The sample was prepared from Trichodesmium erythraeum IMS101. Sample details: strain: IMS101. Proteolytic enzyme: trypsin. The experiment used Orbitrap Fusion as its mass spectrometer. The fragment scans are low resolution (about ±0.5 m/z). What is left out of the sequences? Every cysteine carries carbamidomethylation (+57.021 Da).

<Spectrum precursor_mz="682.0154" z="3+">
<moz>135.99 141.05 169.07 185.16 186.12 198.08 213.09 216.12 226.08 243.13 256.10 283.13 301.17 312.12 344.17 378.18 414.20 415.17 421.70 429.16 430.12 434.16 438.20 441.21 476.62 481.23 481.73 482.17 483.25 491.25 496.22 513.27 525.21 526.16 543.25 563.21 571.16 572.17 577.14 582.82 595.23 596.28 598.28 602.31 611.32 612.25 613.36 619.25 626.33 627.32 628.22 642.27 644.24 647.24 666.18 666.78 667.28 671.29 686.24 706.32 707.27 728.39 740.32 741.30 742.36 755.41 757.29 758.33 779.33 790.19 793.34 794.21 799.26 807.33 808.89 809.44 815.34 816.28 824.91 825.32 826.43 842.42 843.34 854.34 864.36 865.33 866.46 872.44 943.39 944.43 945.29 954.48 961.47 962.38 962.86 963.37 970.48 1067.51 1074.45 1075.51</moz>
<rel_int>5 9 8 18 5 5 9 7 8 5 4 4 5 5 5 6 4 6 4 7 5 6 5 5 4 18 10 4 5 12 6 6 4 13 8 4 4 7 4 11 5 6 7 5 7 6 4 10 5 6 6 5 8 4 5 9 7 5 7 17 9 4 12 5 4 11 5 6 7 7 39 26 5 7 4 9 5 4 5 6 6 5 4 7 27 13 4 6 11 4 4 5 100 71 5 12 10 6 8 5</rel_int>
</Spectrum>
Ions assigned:
m/z 434.16: y4
m/z 491.25: y5
m/z 619.25: y6
m/z 706.32: y7
m/z 793.34: y8
m/z 864.36: y9
m/z 961.47: y10
m/z 481.23: y10++
m/z 1074.45: y11
m/z 213.09: b2
m/z 414.20: b5
m/z 513.27: b6
m/z 627.32: b7
m/z 755.41: b8
m/z 842.42: b9
m/z 970.48: b10
m/z 943.39: y10-H2O
m/z 185.16: a2
m/z 707.27: y7 13C
m/z 794.21: y8 13C
m/z 865.33: y9 13C
m/z 962.38: y10 13C
m/z 1075.51: y11 13C
First choice: LVGGSVNQSQLPASSQGSAEK (confidence 0.99)
Chemical formula: C84H142N26O33
Theoretical neutral mass: 2043.0233 Da
Precursor error: +0.5 ppm
Bond coverage: 14 of 20
Protein match: Phage shock protein A, PspA (Tery_4081, Q10XD4)
Location: 217-237
Taxon: Trichodesmium erythraeum